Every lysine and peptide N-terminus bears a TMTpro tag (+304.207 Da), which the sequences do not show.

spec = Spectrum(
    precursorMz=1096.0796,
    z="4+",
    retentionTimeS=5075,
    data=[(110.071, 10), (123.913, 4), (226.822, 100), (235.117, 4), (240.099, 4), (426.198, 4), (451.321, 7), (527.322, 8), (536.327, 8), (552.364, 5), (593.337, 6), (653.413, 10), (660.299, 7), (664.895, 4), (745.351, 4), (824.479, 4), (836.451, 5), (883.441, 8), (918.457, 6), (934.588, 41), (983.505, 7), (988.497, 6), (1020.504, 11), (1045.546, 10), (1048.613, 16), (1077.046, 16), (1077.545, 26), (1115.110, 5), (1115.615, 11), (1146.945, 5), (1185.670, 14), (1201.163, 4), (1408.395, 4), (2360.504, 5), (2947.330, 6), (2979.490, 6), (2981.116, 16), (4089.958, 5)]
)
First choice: VNGFNVLHPM(ox)GYDAFGLPAEQYAIQTGVHPAITTK (very likely, 90%)
Modified residues: oxidation on M10 | Formula: C188[13C]14H308N46[15N]4O56S | Bond coverage: 12 of 34 | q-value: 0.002 | Source protein: Leucine--tRNA ligase (leuS, Q6MQU3) | Precursor neutral mass: 4380.289 Da | Residues the ladder does not order: V1-N5, V6-L7, P9-A14, F15-G16, P18-Q25, T26-V28, P30-I32
Identified fragments: 110.071 = H immonium, 235.117 = int. HP, 426.198 = int. PAEQ, 451.321 = y1, 527.322 = y7-H2O++, 536.327 = y7++, 552.364 = y2, 593.337 = b8++, 653.413 = y3, 660.299 = int. PAEQYA, 664.895 = y10++, 836.451 = b5, 918.457 = b14++, 934.588 = y6, 1020.504 = b16++, 1048.613 = b7, 1077.046 = b17++, 1077.545 = b17++ 13C, 1115.110 = y18++, 1115.615 = y18++ 13C, 1185.670 = b8

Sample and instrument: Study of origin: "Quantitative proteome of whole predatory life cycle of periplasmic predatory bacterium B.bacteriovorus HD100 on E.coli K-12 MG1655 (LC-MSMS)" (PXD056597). The sample originates from Bdellovibrio bacteriovorus HD100. Recorded for this sample: strain: HD100 and K-12 MG1655; material: cell pellet; genotype: wild type; medium: Ca/HEPES buffer. Digestion was done with trypsin. Tandem mass spectra were obtained on Orbitrap Fusion Lumos.